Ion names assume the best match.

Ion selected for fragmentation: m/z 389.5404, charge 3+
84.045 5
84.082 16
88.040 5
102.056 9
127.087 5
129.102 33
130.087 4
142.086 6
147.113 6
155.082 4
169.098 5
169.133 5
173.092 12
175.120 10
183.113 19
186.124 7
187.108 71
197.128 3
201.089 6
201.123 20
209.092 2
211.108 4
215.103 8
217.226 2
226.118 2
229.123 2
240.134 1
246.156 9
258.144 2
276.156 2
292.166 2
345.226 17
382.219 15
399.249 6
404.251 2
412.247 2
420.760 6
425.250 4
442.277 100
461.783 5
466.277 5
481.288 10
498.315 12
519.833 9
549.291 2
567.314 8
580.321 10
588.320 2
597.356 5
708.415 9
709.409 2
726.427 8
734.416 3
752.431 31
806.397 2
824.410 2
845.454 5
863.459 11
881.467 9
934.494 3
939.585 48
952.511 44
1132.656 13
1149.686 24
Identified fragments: y1 = 147.113, y2 = 276.156, y3 = 404.251, y4 = 567.314, y6 = 752.431, y7 = 881.467, y8 = 952.511, b2 = 215.103, y1-H2O = 129.102, y1-NH3 = 130.087, y6-H2O = 734.416, y7-H2O = 863.459, y8-H2O = 934.494, a1 = 88.040, a2 = 187.108, a3 = 258.144, imm. E-H2O = 84.045, imm. K-NH3 = 84.082, imm. E = 102.056
First choice: DVAEGKYKEK
Probability correct: 99%
Modifications: none
Chemical formula: C51H83N13O18
Protein: Glycogen debranching enzyme (AGL, P35573)
Species: Homo sapiens
Neutral mass: 1165.599 Da
Order not fixed by the main ion series: D1-V2, G5-K6
Looks chimeric with: EVVRNKPVAR [z=3] - y1 = 175.120, y2 = 246.156, y3 = 345.226, y4 = 442.277, b6 = 726.427, y8 = 939.585

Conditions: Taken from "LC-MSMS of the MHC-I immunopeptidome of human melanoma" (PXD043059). Taxon: Homo sapiens. The sample: extract: MHC class I immunoprecipitated peptides. Peptides analyzed as is, no protease digest. What were the spectra measured on? orbitrap.